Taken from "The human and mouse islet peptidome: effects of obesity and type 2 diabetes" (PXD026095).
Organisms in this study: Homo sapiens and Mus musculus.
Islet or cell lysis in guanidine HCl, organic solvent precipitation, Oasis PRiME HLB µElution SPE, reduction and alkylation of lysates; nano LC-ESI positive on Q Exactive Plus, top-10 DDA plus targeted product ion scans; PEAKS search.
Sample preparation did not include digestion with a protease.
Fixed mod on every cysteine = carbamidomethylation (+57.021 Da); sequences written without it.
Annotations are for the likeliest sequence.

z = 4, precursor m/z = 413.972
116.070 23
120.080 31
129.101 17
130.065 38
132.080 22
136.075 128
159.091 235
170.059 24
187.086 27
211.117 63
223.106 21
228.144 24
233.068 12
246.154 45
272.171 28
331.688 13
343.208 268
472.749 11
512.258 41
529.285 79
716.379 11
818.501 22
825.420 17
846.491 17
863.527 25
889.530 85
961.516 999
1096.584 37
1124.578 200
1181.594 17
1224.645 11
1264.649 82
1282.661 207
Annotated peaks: y1 (116.070) | immonium Y (136.075) | immonium W (159.091) | a2 (223.106) | int. RA (228.144) | y2 (272.171) | b5++ (331.688) | y3 (343.208) | b8-NH3++ (472.749) | y4-NH3 (512.258) | y4 (529.285) | b6-NH3 (716.379) | a7 (818.501) | b7 (846.491) | b8 (961.516) | a9 (1096.584) | b9 (1124.578)
Leading candidate: SYRVRALDYWARP (99%)
Bond coverage: 7 of 12 | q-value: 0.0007 | Stretches of unproven order: S1-R5, A6-L7